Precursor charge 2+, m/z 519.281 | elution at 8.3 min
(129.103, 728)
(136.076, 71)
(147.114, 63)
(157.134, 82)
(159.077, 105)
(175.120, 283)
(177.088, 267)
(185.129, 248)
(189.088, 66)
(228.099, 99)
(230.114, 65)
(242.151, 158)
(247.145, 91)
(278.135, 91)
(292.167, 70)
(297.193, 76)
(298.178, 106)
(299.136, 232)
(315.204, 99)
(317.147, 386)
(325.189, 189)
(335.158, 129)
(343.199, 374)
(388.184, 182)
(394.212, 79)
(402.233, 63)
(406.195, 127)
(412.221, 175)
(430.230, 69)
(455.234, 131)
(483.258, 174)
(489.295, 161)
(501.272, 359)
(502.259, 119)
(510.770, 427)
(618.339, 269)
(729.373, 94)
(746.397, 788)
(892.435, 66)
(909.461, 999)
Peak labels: 136.076 = immonium Y | 175.120 = y1 | 292.167 = b2 | 455.234 = y6(2+) | 489.295 = y3 | 510.770 = parent-NH3(2+) | 618.339 = y4 | 729.373 = y5-NH3 | 746.397 = y5 | 892.435 = y6-NH3 | 909.461 = y6
Candidates:
1. KYQEWKR, 0.99
PTMs: none | Molecular formula: C48H72N14O12 | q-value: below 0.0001 | Protein match: DNA-directed RNA polymerase subunit alpha (rpoA, Q72CF4) | Taxon: Nitratidesulfovibrio vulgaris | Precursor neutral mass: 1036.547 Da

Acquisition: The study covers Nitratidesulfovibrio vulgaris str. Hildenborough and Methanococcus maripaludis S2. Experimental condition: material: whole cells; medium: CCMA medium, anaerobic, 37 °C; time: stationary phase. The peptides come from proteins digested with trypsin. Fragment spectra were generated by HCD and measured on Orbitrap Exploris 480.